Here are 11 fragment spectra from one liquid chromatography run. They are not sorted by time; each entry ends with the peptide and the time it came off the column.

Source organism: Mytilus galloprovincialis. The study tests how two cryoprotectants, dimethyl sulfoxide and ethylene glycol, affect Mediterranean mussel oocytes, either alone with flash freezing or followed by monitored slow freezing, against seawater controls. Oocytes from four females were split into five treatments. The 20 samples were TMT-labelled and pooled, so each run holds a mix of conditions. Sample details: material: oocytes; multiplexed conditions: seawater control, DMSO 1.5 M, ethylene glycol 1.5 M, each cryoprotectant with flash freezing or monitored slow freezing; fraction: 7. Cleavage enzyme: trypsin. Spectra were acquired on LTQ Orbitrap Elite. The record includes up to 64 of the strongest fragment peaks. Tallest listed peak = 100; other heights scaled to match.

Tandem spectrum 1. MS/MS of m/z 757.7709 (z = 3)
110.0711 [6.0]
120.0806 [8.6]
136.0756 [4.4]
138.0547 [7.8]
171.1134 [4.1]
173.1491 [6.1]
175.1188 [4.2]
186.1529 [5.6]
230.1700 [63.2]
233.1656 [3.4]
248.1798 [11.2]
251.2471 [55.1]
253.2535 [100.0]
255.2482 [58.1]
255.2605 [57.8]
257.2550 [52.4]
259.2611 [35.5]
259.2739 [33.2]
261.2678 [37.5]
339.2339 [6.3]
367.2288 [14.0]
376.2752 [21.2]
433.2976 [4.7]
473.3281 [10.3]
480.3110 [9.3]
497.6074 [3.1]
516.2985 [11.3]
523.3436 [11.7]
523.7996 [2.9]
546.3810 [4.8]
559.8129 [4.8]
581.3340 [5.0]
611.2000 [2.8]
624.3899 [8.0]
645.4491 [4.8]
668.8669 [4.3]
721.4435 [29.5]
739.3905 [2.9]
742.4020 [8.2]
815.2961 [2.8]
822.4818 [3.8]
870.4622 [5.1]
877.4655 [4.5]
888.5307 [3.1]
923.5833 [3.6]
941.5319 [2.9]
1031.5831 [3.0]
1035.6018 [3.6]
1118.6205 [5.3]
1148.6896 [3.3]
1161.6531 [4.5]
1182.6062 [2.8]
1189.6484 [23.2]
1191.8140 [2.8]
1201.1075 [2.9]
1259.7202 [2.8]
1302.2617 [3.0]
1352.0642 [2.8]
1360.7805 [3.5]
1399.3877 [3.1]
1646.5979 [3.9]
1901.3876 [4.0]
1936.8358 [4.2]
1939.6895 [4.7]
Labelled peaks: 230.1700 [tag ion] | 721.4435 [y4+] | 1189.6484 [b8+] | 376.2752 [y1+] | 523.3436 [y2+] | 516.2985 [b6++] | 120.0806 [immonium F] | 624.3899 [y3+] | 1118.6205 [b7+] | 559.8129 [b7++] | 1161.6531 [a8+] | 668.8669 [b9++] | 1031.5831 [b6+]
Peptide call: [TMT6plex]-GK[TMT6plex]GQSDSAFLTPTFK[TMT6plex]
Certainty: 99%
Probably co-isolated: [TMT6plex]-HIFDQVIGK[TMT6plex], 2+, precursor 757.96. Ions: 433.2976 [y2+] | 480.3110 [b2+] | 546.3810 [y3+] | 645.4491 [y4+] | 742.4020 [b4+] | 870.4622 [b5+] | 888.5307 [y6+] | 1035.6018 [y7+] | 1148.6896 [y8+]
RT: 113.3 min

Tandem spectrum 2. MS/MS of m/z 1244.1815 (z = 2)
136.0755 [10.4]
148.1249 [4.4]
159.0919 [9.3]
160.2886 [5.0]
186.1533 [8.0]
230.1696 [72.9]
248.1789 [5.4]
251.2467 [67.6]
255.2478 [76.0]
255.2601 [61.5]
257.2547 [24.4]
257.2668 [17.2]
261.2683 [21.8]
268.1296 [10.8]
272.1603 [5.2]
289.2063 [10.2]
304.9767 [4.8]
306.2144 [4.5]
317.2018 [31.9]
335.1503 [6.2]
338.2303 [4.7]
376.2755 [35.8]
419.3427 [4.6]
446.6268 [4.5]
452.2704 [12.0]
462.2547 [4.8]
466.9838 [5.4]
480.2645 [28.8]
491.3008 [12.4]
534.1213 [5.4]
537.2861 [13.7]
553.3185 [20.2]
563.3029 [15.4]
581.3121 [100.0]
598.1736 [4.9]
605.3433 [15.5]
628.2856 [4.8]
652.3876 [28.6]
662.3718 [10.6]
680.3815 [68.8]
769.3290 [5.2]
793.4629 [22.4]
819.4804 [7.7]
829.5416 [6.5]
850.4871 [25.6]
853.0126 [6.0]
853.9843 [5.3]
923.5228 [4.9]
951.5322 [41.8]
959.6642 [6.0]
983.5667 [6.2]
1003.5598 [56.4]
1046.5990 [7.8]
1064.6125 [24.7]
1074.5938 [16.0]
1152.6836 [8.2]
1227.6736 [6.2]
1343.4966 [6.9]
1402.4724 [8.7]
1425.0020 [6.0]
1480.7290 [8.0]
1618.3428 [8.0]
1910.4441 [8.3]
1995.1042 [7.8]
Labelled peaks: 581.3121 [b3+] | 230.1696 [tag ion] | 680.3815 [b4+] | 1003.5598 [y7+] | 951.5322 [b7+] | 376.2755 [y1+] | 317.2018 [b1+] | 480.2645 [b2+] | 652.3876 [a4+] | 850.4871 [b6+] | 1064.6125 [b8+] | 793.4629 [b5+] | 553.3185 [a3+] | 1074.5938 [y8+] | 605.3433 [y3+] | 563.3029 [b3-H2O+] | 491.3008 [y2+] | 452.2704 [a2+] | 662.3718 [b4-H2O+] | 136.0755 [immonium Y] | 289.2063 [a1+] | 159.0919 [immonium W] | 1046.5990 [b8-H2O+] | 819.4804 [y5+] | 1227.6736 [b9+] | 272.1603 [int(IGT)] | 462.2547 [b2-H2O+]
Peptide call: [TMT6plex]-SYTVIGTLYWAPSTLNDK[TMT6plex]
Certainty: 99%
RT: 171.1 min

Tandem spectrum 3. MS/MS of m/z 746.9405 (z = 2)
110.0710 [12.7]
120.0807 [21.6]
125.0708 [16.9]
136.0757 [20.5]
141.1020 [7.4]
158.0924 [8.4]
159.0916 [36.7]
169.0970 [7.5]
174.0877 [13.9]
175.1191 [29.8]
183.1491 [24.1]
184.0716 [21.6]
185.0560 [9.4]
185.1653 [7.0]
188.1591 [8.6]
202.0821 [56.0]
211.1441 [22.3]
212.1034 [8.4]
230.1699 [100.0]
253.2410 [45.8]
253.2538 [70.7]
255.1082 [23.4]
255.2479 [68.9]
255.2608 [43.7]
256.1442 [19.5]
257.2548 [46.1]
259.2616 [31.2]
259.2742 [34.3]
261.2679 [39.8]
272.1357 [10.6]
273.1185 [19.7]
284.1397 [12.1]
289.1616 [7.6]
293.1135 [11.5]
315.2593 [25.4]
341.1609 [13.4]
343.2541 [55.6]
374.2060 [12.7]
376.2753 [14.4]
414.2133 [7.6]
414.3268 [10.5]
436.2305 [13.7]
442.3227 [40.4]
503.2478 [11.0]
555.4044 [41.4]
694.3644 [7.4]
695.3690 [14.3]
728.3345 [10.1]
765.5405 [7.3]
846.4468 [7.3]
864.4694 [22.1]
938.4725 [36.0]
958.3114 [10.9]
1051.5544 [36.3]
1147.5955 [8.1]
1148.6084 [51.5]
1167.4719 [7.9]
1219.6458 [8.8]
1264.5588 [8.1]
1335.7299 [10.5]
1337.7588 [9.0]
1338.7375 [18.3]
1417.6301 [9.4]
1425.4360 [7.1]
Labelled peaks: 230.1699 [tag ion] | 343.2541 [b1+] | 555.4044 [b3+] | 442.3227 [b2+] | 1051.5544 [y8+] | 938.4725 [y7+] | 175.1191 [y1+] | 315.2593 [a1+] | 120.0807 [immonium F] | 136.0757 [immonium Y] | 436.2305 [y3+] | 374.2060 [int(PIY)] | 503.2478 [int(PIYE)] | 272.1357 [y2-NH3+] | 414.3268 [a2+] | 728.3345 [y5+] | 158.0924 [y1-NH3+] | 289.1616 [y2+] | 765.5405 [b5+]
Peptide call: [TMT6plex]-LVIPIYEFNR
Certainty: 99%
RT: 160.1 min

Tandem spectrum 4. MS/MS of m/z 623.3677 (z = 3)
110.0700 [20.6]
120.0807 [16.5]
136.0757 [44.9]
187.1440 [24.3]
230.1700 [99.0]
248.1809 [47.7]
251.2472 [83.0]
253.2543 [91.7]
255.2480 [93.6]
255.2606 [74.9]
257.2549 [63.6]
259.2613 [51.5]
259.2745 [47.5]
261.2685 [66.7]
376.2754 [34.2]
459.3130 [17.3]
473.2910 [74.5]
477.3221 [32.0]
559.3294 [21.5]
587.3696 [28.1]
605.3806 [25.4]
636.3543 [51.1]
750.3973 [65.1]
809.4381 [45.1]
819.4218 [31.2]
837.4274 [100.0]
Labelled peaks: 837.4274 [b6+] | 230.1700 [tag ion] | 473.2910 [b3+] | 750.3973 [b5+] | 636.3543 [b4+] | 809.4381 [a6+] | 136.0757 [immonium Y] | 376.2754 [y1+] | 477.3221 [y2+] | 819.4218 [b6-H2O+] | 587.3696 [y3-H2O+] | 605.3806 [y3+] | 459.3130 [y2-H2O+]
Peptide call: [TMT6plex]-SGVYNSLVTLQTK[TMT6plex]
Certainty: 99%
RT: 127.3 min

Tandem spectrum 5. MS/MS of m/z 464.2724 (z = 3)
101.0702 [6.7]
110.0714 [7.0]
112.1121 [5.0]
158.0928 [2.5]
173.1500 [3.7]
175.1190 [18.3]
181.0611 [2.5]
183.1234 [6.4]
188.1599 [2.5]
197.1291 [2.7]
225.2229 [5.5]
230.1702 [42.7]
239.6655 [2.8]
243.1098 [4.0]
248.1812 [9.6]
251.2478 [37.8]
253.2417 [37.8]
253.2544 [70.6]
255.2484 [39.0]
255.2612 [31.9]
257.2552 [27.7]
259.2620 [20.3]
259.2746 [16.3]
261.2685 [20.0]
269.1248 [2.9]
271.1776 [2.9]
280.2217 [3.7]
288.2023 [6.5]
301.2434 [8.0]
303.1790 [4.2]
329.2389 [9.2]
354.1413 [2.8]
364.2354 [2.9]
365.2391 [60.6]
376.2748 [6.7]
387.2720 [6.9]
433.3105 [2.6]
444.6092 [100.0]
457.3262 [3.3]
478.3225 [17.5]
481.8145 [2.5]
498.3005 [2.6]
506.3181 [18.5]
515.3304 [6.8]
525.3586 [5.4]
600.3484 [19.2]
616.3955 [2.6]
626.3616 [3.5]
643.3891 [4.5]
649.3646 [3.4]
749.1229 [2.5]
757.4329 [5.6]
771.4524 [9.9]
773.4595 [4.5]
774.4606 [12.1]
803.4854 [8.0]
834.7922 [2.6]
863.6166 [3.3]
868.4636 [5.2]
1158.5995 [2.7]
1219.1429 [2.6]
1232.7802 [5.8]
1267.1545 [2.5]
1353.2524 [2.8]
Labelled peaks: 365.2391 [a1+] | 230.1702 [tag ion] | 506.3181 [b2+] | 175.1190 [y1+] | 478.3225 [a2+] | 387.2720 [y3+] | 515.3304 [y4+] | 101.0702 [immonium Q] | 288.2023 [y2+] | 757.4329 [y6+] | 868.4636 [y7-NH3+] | 643.3891 [y5+] | 626.3616 [y5-NH3+] | 271.1776 [y2-NH3+] | 498.3005 [y4-NH3+] | 158.0928 [y1-NH3+]
Peptide call: [TMT6plex]-YIQNQQVIR
Certainty: 99%
RT: 56.5 min

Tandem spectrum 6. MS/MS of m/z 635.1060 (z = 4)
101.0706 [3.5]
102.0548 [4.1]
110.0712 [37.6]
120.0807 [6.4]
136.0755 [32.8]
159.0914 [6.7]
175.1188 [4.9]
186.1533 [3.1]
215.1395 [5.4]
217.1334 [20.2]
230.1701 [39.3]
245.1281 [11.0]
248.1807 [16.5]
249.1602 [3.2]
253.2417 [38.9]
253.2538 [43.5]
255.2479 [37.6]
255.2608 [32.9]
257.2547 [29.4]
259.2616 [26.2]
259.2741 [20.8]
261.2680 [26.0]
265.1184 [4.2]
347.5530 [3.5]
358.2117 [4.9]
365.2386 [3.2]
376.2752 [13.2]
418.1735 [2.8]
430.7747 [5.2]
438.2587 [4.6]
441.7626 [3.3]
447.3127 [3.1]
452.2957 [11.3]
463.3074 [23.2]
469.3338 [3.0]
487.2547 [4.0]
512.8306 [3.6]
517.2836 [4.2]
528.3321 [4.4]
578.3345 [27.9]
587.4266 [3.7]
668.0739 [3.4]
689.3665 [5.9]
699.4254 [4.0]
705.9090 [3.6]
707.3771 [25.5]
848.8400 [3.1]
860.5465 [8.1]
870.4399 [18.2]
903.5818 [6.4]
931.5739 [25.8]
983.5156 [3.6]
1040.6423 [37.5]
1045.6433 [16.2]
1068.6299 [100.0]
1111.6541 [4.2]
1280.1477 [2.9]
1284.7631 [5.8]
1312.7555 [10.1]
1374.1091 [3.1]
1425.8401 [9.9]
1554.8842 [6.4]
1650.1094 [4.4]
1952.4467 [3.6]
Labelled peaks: 1068.6299 [b5+] | 230.1701 [tag ion] | 110.0712 [immonium H] | 1040.6423 [a5+] | 136.0755 [immonium Y] | 578.3345 [y3+] | 931.5739 [b4+] | 707.3771 [y4+] | 463.3074 [y2+] | 217.1334 [int(PF-CO)] | 870.4399 [y5+] | 376.2752 [y1+] | 245.1281 [int(PF)] | 1312.7555 [b7+] | 1425.8401 [b8+] | 860.5465 [b3+] | 120.0807 [immonium F] | 903.5818 [a4+] | 1554.8842 [b9+] | 689.3665 [y4-H2O+] | 1284.7631 [a7+] | 430.7747 [b3++] | 358.2117 [int(PFL)] | 438.2587 [b7+++] | 102.0548 [immonium E] | 487.2547 [int(PFLE)] | 587.4266 [b1+] | 983.5156 [y6+]
Peptide call: [TMT6plex]-K[TMT6plex]LC[Carbamidomethyl]AHPFLEIYEDSK[TMT6plex]
Certainty: 99%
RT: 122.3 min

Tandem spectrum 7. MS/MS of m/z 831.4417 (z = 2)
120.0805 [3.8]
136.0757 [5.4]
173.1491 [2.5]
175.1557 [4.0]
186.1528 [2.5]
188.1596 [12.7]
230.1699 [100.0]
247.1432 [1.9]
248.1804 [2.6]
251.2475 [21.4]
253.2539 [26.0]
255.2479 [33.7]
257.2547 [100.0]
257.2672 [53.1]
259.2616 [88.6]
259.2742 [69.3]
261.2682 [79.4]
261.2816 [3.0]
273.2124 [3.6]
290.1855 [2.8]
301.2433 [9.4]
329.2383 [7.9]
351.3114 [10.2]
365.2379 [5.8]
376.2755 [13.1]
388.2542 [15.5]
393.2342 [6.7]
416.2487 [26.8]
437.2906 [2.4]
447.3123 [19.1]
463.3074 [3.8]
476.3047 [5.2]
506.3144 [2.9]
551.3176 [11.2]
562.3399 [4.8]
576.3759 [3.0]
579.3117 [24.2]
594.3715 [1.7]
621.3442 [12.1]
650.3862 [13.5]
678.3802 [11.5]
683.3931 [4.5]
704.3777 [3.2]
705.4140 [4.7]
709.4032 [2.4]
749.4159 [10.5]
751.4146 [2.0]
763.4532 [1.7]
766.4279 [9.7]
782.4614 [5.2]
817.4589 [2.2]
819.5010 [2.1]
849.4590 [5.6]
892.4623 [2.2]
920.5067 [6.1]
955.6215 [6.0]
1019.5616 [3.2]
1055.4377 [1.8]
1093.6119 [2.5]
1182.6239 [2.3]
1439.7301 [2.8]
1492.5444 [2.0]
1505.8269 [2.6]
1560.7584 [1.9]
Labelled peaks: 230.1699 [tag ion] | 416.2487 [b1+] | 579.3117 [b2+] | 447.3123 [y2+] | 388.2542 [a1+] | 650.3862 [a3+] | 376.2755 [y1+] | 678.3802 [b3+] | 551.3176 [a2+] | 749.4159 [b4+] | 766.4279 [y5+] | 920.5067 [y7-CH4SO+] | 136.0757 [immonium Y] | 562.3399 [y3+] | 120.0805 [immonium F] | 709.4032 [y4+]
Peptide call: [TMT6plex]-WYVAM[Oxidation]GFDAK[TMT6plex]
Certainty: 99%
RT: 134.5 min

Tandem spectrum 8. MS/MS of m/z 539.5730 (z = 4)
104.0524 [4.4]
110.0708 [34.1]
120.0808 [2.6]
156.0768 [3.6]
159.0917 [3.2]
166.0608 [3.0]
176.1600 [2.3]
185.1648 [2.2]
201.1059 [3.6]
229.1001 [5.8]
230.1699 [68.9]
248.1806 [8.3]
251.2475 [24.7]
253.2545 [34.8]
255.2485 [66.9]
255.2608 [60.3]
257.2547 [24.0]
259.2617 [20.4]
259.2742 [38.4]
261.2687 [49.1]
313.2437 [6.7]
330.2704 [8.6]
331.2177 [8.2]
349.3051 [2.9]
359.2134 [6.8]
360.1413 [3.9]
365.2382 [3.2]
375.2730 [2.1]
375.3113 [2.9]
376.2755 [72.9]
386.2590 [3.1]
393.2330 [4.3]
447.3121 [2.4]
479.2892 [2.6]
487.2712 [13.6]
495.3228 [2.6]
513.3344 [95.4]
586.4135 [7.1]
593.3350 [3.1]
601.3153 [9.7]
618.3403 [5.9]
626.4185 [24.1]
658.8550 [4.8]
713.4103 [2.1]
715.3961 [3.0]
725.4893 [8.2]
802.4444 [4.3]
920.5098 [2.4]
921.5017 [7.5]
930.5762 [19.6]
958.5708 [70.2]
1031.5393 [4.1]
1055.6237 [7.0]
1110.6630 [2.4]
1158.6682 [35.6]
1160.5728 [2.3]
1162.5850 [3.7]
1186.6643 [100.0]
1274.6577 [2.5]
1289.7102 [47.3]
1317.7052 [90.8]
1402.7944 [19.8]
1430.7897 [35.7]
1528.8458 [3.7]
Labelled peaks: 1186.6643 [b6+] | 513.3344 [y2+] | 1317.7052 [b7+] | 376.2755 [y1+] | 958.5708 [b4+] | 230.1699 [tag ion] | 1289.7102 [a7+] | 1430.7897 [b8+] | 1158.6682 [a6+] | 110.0708 [immonium H] | 626.4185 [y3+] | 1402.7944 [a8+] | 930.5762 [a4+] | 487.2712 [b2+] | 601.3153 [b3+] | 331.2177 [a1+] | 725.4893 [y4+] | 1055.6237 [b5+] | 359.2134 [b1+] | 229.1001 [int(PM)] | 104.0524 [immonium M] | 360.1413 [int(PMM)] | 201.1059 [int(PM-CO)] | 495.3228 [y2-H2O+]
Peptide call: [TMT6plex]-EQNK[TMT6plex]PMMLVIHK[TMT6plex]
Certainty: 99%
RT: 101.0 min

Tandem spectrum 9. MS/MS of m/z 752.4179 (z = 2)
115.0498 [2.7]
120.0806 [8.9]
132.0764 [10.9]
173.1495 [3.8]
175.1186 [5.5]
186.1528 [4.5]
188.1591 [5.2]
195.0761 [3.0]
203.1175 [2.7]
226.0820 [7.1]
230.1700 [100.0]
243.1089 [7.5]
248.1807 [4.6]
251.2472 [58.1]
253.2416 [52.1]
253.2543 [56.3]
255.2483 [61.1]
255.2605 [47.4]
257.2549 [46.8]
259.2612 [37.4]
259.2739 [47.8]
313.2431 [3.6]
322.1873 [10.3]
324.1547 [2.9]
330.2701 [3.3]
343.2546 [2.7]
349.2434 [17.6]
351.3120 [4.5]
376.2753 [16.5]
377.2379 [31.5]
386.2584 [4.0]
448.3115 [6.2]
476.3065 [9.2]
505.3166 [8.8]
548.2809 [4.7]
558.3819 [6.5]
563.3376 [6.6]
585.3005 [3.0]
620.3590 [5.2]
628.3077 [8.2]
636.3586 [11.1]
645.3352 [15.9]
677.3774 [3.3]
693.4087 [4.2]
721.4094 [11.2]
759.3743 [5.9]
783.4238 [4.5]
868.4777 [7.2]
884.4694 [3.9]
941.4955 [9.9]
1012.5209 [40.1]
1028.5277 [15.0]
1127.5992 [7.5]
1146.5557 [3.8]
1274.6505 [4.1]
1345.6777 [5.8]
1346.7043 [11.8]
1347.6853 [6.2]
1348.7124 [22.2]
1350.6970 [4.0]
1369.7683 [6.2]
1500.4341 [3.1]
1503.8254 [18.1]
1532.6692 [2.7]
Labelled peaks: 230.1700 [tag ion] | 377.2379 [b1+] | 1503.8254 [precursor+] | 349.2434 [a1+] | 376.2753 [y1+] | 1028.5277 [y7+] | 721.4094 [b5+] | 636.3586 [y3+] | 941.4955 [y6+] | 476.3065 [b2+] | 120.0806 [immonium F] | 505.3166 [y2+] | 1127.5992 [y8+] | 868.4777 [b6+] | 563.3376 [b3+] | 448.3115 [a2+] | 620.3590 [b4+] | 783.4238 [y4+] | 693.4087 [a5+] | 884.4694 [y5+]
Peptide call: [TMT6plex]-FVSGTFMEK[TMT6plex]
Certainty: 99%
RT: 127.8 min

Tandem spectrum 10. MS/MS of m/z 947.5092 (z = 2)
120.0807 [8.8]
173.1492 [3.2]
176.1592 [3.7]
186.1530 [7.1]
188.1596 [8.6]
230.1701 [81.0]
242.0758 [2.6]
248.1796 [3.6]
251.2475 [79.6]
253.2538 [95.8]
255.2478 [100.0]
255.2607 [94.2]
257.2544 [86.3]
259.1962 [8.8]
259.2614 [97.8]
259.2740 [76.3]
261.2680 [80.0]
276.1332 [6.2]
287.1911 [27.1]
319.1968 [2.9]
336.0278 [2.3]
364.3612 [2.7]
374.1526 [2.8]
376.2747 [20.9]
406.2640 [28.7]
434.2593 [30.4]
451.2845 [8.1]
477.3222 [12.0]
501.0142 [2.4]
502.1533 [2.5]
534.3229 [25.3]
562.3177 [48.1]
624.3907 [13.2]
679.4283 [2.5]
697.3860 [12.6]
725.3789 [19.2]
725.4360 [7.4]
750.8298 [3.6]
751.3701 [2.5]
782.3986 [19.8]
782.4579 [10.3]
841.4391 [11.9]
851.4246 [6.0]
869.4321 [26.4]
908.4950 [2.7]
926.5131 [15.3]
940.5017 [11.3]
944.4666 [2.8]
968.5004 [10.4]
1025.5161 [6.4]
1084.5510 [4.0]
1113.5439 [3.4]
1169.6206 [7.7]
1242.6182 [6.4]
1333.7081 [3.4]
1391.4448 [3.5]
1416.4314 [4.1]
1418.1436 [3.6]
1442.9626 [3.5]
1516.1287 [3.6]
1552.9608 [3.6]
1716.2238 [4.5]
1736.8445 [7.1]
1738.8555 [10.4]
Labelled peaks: 230.1701 [tag ion] | 562.3177 [b3+] | 434.2593 [b2+] | 406.2640 [a2+] | 287.1911 [b1+] | 869.4321 [b6+] | 534.3229 [a3+] | 376.2747 [y1+] | 782.3986 [b5+] | 725.3789 [b4+] | 926.5131 [y7+] | 624.3907 [y3+] | 697.3860 [a4+] | 477.3222 [y2+] | 841.4391 [a6+] | 940.5017 [a7+] | 968.5004 [b7+] | 782.4579 [y5+] | 120.0807 [immonium F] | 259.1962 [a1+] | 1169.6206 [y10+] | 725.4360 [y4+] | 1025.5161 [b8+] | 851.4246 [b6-H2O+] | 908.4950 [y7-H2O+]
Peptide call: [TMT6plex]-GFQYGSVGSGTFTK[TMT6plex]
Certainty: 99%
RT: 118.6 min

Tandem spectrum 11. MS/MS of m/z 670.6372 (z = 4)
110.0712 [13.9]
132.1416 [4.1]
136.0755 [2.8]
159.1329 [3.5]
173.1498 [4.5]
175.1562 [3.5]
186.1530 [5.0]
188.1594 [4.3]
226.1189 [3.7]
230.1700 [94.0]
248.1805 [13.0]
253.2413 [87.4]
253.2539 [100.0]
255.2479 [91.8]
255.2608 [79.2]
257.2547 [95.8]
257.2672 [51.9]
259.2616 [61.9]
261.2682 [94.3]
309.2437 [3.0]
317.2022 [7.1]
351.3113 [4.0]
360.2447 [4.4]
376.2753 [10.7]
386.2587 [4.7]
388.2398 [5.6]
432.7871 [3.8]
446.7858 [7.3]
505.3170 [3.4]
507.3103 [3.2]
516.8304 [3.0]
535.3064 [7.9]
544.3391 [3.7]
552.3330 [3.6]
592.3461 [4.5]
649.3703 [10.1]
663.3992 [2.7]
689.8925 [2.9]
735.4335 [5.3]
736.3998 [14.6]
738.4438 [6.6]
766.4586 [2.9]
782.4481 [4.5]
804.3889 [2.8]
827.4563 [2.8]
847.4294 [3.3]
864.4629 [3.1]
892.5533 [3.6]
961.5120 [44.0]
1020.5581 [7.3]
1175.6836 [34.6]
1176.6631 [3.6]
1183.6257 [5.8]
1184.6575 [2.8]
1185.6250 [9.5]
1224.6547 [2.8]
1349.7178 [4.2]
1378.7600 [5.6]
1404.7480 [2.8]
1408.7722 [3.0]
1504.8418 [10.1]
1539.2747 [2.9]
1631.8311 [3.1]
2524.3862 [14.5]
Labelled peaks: 230.1700 [tag ion] | 961.5120 [y7+] | 1175.6836 [b7+] | 736.3998 [y5+] | 376.2753 [y1+] | 649.3703 [y4+] | 1504.8418 [y9+] | 535.3064 [b3+] | 446.7858 [b4++] | 317.2022 [b1+] | 388.2398 [b2+] | 592.3461 [y3+] | 360.2447 [a2+] | 892.5533 [b4+] | 505.3170 [y2+] | 847.4294 [y6-NH3+] | 507.3103 [a3+] | 864.4629 [y6+]
Peptide call: [TMT6plex]-SAFK[TMT6plex]PADWK[TMT6plex]PQSGSEK[TMT6plex]
Certainty: 99%
RT: 97.5 min